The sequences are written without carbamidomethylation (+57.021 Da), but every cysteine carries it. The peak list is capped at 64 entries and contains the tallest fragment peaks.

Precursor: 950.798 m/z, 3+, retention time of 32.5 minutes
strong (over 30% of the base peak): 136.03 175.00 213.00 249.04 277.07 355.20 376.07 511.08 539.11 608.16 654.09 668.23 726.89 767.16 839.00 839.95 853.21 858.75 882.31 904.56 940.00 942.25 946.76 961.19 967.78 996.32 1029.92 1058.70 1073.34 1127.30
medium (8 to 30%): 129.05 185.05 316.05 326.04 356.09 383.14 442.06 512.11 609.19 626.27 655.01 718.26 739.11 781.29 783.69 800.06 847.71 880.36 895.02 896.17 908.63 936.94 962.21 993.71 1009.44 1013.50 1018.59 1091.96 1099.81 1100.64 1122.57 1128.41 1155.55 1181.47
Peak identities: 136.03 (Imm-Y), 175.00 (y1), 249.04 (a2), 277.07 (b2), 539.11 (y4), 668.23 (y5), 726.89 (y12++), 781.29 (y6), 783.69 (y13++), 847.71 (y14++), 858.75 (y21+++), 882.31 (y7), 904.56 (y15++), 961.19 (y16++), 996.32 (y8), 1009.44 (y17-H2O++), 1018.59 (y17++), 1091.96 (b18++), 1099.81 (y18++), 1127.30 (y9), 1181.47 (y19++)
Peptide candidates:
1. IYPDYYDIIQNPIDMNTIEHNIR, 0.99
Modifications: none; Molecular formula: C128H192N32O40S; Matched intensity: 38%; Backbone bonds with an ion: 16 of 22; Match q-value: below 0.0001; Measured neutral mass: 2849.372 Da

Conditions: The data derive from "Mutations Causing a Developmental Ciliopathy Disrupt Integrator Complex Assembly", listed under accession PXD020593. The study's record names Drosophila melanogaster and Homo sapiens. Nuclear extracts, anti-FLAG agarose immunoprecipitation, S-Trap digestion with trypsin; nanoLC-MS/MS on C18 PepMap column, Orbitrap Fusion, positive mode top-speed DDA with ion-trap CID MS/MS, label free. The sample: strain: S2. The proteins had been digested by trypsin. The instrument used was Orbitrap Fusion. Low-resolution MS/MS; allow 0.5 m/z on fragment masses.